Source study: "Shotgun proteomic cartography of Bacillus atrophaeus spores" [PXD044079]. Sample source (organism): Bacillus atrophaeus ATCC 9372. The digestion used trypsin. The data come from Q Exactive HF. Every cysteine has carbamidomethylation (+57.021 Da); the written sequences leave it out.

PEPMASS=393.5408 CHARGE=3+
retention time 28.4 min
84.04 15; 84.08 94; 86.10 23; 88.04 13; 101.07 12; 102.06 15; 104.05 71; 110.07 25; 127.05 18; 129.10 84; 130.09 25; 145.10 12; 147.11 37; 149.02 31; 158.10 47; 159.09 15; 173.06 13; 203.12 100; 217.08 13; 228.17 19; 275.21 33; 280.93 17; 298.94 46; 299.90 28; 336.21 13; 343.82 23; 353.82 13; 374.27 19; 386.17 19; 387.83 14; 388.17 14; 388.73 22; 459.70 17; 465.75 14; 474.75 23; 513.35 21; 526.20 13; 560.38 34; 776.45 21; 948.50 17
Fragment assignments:
y1 +K 147.11
y2 +K 275.21
y3 +V 374.27
y5 +SV 560.38
y7 +SE 776.45
y7 2+ 388.73
y9 +GD 948.50
y9 2+ 474.75
y1-H2O 129.10
y1-NH3 130.09
y6-H2O 2+ 336.21
y9-H2O 2+ 465.75
a2 203.12
imm E-H2O 84.04
imm K-NH3 84.08
imm D 88.04
imm E 102.06
imm M 104.05
Hits:
- MVGDSESVVKK (99%)
Modified residues: none
Formula: C49H87N13O18S
Monoisotopic mass: 1177.6013 Da
Precursor mass error: -0.6 ppm
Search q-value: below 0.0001
Organism: Bacillus atrophaeus
Measured neutral mass: 1177.601 Da
Order taken from the database: M1-V2, G3-D4, S5-E6, S7-V8